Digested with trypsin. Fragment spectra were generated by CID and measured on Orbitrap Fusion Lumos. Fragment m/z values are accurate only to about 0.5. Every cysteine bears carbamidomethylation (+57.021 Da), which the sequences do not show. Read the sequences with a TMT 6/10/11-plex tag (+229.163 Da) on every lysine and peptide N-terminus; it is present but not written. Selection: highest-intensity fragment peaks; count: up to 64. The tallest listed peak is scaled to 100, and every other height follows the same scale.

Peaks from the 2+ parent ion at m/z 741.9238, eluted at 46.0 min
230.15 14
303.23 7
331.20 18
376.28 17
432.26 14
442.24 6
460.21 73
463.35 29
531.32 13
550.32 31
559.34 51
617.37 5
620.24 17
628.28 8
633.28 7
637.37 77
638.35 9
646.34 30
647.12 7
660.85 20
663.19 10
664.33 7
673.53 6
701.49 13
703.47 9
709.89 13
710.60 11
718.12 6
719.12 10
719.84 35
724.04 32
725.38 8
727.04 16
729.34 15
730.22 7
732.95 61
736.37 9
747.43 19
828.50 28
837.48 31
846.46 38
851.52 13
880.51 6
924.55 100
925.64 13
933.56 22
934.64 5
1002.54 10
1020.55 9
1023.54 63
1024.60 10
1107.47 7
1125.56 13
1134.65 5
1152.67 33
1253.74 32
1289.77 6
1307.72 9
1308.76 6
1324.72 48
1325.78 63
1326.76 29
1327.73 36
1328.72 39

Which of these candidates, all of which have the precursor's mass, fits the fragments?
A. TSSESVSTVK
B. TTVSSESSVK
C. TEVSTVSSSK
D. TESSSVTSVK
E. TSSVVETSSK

TEVSTVSSSK, option C.

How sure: 0.99
Explained peaks:
* 303.23 = a1
* 331.20 = b1
* 376.28 = y1
* 432.26 = a2
* 442.24 = b2-H2O
* 460.21 = b2
* 463.35 = y2
* 531.32 = a3
* 550.32 = y3
* 559.34 = b3
* 620.24 = y4-NH3
* 628.28 = b4-H2O
* 637.37 = y4
* 638.35 = y4 13C
* 646.34 = b4
* 729.34 = b5-H2O
* 730.22 = b5-H2O 13C
* 732.95 = parent-H2O 2+
* 736.37 = y5
* 747.43 = b5
* 828.50 = b6-H2O
* 837.48 = y6
* 846.46 = b6
* 924.55 = y7
* 925.64 = y7 13C
* 933.56 = b7
* 934.64 = b7 13C
* 1002.54 = b8-H2O
* 1020.55 = b8
* 1023.54 = y8
* 1024.60 = y8 13C
* 1107.47 = b9
* 1134.65 = y9-H2O
* 1152.67 = y9